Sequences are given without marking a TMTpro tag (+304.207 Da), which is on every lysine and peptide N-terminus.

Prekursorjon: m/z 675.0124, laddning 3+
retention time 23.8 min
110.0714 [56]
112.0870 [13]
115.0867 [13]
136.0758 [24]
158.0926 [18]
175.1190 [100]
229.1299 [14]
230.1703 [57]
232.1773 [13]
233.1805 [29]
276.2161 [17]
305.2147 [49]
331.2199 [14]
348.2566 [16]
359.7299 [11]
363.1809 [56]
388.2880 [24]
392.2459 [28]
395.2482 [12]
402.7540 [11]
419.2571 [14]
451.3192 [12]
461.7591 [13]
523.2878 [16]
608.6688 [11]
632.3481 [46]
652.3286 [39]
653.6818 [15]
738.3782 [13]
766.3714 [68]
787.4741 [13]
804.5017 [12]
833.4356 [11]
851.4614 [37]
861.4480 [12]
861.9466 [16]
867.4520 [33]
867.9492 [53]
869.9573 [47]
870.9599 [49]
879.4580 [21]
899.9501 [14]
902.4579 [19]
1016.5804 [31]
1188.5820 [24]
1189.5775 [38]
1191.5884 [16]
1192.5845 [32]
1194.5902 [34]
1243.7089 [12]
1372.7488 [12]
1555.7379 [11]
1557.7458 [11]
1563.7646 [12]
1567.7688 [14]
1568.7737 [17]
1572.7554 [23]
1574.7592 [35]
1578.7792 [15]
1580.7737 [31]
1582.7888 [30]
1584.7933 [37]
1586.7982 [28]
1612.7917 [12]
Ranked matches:
- SMENIM(+15.99)EM(+15.99)NKR (secure, 99%)
Elemental formula: C70[13C]14H145N19[15N]4O27S3; Explained intensity: 27%; Cleavages seen: 6 of 10; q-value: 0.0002; Precursor neutral mass: 2022.015 Da; Order not fixed by the main ion series: M6-K10
Annotation: 112.0870 is imm(R-NH3) | 158.0926 is y1-NH3 | 175.1190 is y1 | 305.2147 is tag ion | 392.2459 is b1 | 523.2878 is b2 | 652.3286 is b3 | 653.6818 is parent-CH4SO+++ | 738.3782 is a4 | 766.3714 is b4 | 804.5017 is y4-CH4SO | 851.4614 is a5 | 861.4480 is b5-H2O | 879.4580 is b5

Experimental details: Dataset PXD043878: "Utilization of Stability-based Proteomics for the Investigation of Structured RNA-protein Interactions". Taxon: Homo sapiens. Conditions of this sample: strain: LNCaP; material: nuclear lysate. Cleavage enzyme: trypsin. Data were collected with HCD fragmentation on Orbitrap Exploris 480.